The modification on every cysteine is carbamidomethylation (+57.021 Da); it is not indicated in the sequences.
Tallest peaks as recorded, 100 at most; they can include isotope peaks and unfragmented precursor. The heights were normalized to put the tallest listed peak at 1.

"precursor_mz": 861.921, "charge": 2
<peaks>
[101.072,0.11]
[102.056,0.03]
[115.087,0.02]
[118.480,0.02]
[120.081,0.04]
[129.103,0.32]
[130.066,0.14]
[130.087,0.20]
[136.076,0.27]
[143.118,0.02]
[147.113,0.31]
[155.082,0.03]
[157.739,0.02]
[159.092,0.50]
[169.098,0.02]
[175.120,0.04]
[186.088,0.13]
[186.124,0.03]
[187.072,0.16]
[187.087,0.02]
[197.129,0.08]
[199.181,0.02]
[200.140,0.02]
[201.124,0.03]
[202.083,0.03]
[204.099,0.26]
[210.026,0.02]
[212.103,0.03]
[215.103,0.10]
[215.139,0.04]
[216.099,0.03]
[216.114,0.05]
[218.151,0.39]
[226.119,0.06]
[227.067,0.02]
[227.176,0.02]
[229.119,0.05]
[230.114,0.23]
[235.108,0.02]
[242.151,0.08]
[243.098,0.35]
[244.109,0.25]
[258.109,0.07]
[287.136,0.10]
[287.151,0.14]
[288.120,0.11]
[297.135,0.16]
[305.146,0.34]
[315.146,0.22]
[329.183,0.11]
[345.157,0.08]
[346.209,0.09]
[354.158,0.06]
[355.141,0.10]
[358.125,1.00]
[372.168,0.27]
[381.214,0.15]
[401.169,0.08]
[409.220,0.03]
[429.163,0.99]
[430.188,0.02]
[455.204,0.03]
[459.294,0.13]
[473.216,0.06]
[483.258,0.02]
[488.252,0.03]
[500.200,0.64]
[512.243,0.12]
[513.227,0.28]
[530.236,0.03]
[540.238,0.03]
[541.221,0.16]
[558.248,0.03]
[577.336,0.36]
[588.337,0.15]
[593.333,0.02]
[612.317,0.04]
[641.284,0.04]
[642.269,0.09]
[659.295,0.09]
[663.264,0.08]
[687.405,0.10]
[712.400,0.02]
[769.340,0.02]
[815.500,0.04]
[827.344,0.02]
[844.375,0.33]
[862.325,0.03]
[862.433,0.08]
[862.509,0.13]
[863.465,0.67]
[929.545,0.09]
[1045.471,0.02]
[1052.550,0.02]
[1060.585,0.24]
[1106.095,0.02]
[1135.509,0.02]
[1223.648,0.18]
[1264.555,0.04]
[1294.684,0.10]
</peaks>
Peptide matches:
  [Formyl]-DVDAAYMNKVELQAK - fairly high, 90%
Modifications: formylation on the N-terminus | Molecular formula: C74H119N19O26S | Theoretical neutral mass: 1721.8294 Da | Matched intensity: 49% | Precursor neutral mass: 1721.827 Da
Peak identities: 147.113 [y1] | 218.151 [y2] | 346.209 [y3] | 459.294 [y4] | 588.337 [y5] | 687.405 [y6] | 815.500 [y7] | 929.545 [y8] | 1060.585 [y9] | 1223.648 [y10] | 1294.684 [y11] | 243.098 [b2] | 358.125 [b3] | 429.163 [b4] | 500.200 [b5] | 663.264 [b6] | 1135.509 [b10] | 1264.555 [b11] | 129.103 [y1-18] | 130.087 [y1-17] | 200.140 [y2-18] | 201.124 [y2-17] | 329.183 [y3-17] | 215.103 [a2] | 401.169 [a4] | 187.072 [int DA] | 229.119 [int VE] | 235.108 [int AY] | 242.151 [int LQ] | 258.109 [int DAA] | 101.072 [Imm-Q] | 102.056 [Imm-E] | 136.076 [Imm-Y]

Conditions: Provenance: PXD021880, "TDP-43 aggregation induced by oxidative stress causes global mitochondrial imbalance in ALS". The sample was prepared from Mus musculus. Peptides were generated by digestion with trypsin. These spectra were measured on Q Exactive HF. Where isotope peaks gave a fragment's charge, it was converted to its singly charged m/z.